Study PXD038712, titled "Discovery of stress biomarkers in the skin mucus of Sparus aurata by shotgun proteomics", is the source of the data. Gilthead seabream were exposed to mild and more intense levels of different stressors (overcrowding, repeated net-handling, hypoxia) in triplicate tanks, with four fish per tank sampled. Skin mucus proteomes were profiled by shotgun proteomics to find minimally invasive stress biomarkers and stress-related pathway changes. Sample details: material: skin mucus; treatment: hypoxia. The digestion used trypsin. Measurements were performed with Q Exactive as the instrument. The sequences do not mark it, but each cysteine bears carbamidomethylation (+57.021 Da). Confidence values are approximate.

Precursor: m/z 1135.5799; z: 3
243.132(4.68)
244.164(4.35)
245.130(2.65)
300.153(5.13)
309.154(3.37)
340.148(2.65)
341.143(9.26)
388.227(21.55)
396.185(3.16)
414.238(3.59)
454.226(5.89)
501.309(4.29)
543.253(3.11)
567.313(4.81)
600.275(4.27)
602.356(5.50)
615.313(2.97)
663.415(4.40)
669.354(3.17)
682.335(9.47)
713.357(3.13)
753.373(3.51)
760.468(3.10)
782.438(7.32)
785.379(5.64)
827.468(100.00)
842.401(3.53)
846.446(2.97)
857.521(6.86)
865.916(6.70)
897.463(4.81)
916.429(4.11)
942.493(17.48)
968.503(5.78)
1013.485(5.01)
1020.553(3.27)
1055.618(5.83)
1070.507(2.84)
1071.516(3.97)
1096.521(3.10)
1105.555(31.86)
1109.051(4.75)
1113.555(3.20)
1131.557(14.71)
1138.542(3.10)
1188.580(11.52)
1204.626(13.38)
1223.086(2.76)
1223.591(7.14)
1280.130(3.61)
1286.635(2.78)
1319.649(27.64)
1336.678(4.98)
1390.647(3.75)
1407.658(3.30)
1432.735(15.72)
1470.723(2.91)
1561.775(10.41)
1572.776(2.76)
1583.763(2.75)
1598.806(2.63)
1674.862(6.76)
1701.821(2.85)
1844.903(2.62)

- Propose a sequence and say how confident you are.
  SKPQDLLDAYGPPSNFLEIDVYDPQTIGVGR
P(correct): 90%
Next best: none

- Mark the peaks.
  [(243.13, "internal-LE"), (300.15, "internal-LDA"), (341.14, "internal-PQD"), (388.23, "y4"), (396.19, "internal-PPSN"), (414.24, "y8 2+"), (454.23, "internal-PQDL"), (501.31, "y5"), (543.25, "internal-PPSNF"), (567.31, "internal-PQDLL"), (602.36, "y6"), (669.35, "b6"), (682.34, "internal-PQDLLD"), (782.44, "b7"), (827.47, "y8"), (865.92, "b16 2+"), (897.46, "b8"), (942.49, "y9"), (968.50, "b9"), (1105.56, "y10"), (1109.05, "y20 2+"), (1113.56, "b10-H2O"), (1131.56, "b10"), (1188.58, "b11"), (1204.63, "y11"), (1223.09, "b22-H2O 2+"), (1223.59, "b22-NH3 2+"), (1319.65, "y12"), (1432.74, "y13"), (1561.78, "y14"), (1583.76, "b15"), (1674.86, "y15")]

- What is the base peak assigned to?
  The peak at m/z 827.468 is the ion y8, which here means the last 8 residues (PQTIGVGR), charge 1+.

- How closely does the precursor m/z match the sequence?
  Against the calculated m/z of 1135.5718, the error is +7.1 ppm.